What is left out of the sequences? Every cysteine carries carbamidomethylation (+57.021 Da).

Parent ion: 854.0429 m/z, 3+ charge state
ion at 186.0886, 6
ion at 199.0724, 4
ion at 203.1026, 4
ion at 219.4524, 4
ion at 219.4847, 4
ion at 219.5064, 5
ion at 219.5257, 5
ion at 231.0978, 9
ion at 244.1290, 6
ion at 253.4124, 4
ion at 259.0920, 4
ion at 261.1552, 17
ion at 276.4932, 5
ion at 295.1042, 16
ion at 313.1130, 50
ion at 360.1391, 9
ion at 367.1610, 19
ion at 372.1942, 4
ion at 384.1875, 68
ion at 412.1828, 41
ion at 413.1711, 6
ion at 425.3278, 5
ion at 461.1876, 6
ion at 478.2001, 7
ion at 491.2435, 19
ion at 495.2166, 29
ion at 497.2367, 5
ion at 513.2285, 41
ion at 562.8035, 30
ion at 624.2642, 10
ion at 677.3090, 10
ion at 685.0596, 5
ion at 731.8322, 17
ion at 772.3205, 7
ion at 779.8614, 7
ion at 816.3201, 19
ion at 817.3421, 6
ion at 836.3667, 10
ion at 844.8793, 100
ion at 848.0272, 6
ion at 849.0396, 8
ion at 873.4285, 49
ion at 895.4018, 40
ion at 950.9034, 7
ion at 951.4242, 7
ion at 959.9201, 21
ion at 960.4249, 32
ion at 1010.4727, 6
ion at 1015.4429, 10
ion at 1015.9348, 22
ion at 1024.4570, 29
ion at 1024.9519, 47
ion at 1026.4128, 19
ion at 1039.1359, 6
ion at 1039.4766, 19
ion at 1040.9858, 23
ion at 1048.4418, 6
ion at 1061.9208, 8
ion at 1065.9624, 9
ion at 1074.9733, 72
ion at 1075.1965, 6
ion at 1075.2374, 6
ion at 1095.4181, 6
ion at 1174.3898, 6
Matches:
- (pyro)-QSNVTEETPEGEEHHPVADTENK 0.99
Modified residues: cyclisation to pyroglutamate on the N-terminus
Formula: C105H158N30O45
Calculated mass: 2559.0997 Da
Mass error: +2.8 ppm
Explained intensity: 75%
Cleavages seen: 12 of 22
Protein: SERPINE1 mRNA-binding protein 1 (SERBP1, Q8NC51)
Residues: 251-273
Organism: Homo sapiens
Peak labels:
| m/z | ion |
|---|---|
| 199.0724 | b(2) |
| 203.1026 | internal TE-CO |
| 231.0978 | internal TE |
| 244.1290 | y(2)-NH3 |
| 259.0920 | internal EE |
| 261.1552 | y(2) |
| 295.1042 | b(3)-H2O |
| 313.1130 | b(3) |
| 360.1391 | internal TEE |
| 384.1875 | a(4) |
| 412.1828 | b(4) |
| 461.1876 | internal TEET |
| 491.2435 | y(4) |
| 495.2166 | b(5)-H2O |
| 497.2367 | y(9)-NH3^2 |
| 513.2285 | b(5) |
| 624.2642 | b(6)-H2O |
| 677.3090 | y(6) |
| 731.8322 | y(13)^2 |
| 836.3667 | y(15)-NH3^2 |
| 844.8793 | y(15)^2 |
| 848.0272 | prec-H2O^3 |
| 873.4285 | y(8) |
| 895.4018 | y(16)^2 |
| 950.9034 | y(17)-H2O^2 |
| 959.9201 | y(17)^2 |
| 960.4249 | y(17)^2 isotope |
| 1015.4429 | y(18)-H2O^2 |
| 1015.9348 | y(18)-NH3^2 |
| 1024.4570 | y(18)^2 |
| 1024.9519 | y(18)^2 isotope |
| 1065.9624 | y(19)-H2O^2 |
| 1074.9733 | y(19)^2 |

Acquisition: Organism: Homo sapiens. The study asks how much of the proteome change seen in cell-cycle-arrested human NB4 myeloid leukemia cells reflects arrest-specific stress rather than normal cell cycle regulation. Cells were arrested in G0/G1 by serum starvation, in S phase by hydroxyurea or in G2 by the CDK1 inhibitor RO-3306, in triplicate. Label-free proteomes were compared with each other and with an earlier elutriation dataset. Conditions of this sample: strain: NB4; material: cells; medium: RPMI-1640; method: label-free nanoLC-MS/MS, Q Exactive, Top10 HCD. Fragmentation = HCD.